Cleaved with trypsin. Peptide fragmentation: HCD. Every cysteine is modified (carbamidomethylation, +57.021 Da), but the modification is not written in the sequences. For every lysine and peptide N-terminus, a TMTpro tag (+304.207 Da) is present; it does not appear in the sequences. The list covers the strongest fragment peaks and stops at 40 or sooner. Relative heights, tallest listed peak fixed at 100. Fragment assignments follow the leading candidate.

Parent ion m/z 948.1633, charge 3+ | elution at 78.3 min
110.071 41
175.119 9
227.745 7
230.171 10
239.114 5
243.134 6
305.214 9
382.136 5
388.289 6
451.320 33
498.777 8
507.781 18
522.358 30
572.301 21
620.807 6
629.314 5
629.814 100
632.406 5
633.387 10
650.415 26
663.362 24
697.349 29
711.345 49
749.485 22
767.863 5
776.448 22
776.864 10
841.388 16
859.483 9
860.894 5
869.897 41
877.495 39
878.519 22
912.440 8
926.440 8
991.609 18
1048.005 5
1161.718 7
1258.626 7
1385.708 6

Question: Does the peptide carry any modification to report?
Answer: No reportable modification.

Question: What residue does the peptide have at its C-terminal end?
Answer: Lysine, symbol K.

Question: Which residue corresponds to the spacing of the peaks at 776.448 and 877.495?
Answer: A gap of 101.047 fits threonine (T), residue mass 101.048.

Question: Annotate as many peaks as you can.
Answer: 451.32 -> y1 +K, 522.36 -> y2 +A, 650.42 -> y3 +Q, 749.49 -> y4 +V, 878.52 -> y5 +E, 991.61 -> y6 +L, 1161.72 -> y8 +GI, 663.36 -> b4, 776.45 -> b5 +L, 877.50 -> b6 +T, 507.78 -> b7++ +H, 572.30 -> b8++ +E, 1258.63 -> b9 +D, 629.81 -> b9++, 711.35 -> b10++ +Y, 776.86 -> b11++ +M, 841.39 -> b12++ +E, 869.90 -> b13++ +G, 926.44 -> b14++ +I, 632.41 -> y3-H2O, 633.39 -> y3-NH3, 859.48 -> b6-H2O, 498.78 -> b7-H2O++, 620.81 -> b9-H2O++, 767.86 -> b11-H2O++, 860.89 -> b13-H2O++, 239.11 -> internal-TH, 243.13 -> internal-EL, 382.14 -> internal-HED, 110.07 -> imm H, 305.21 -> tag ion

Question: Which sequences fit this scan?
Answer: GATELTHEDYMEGILEVQAK, very high, 99%

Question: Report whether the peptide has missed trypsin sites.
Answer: No.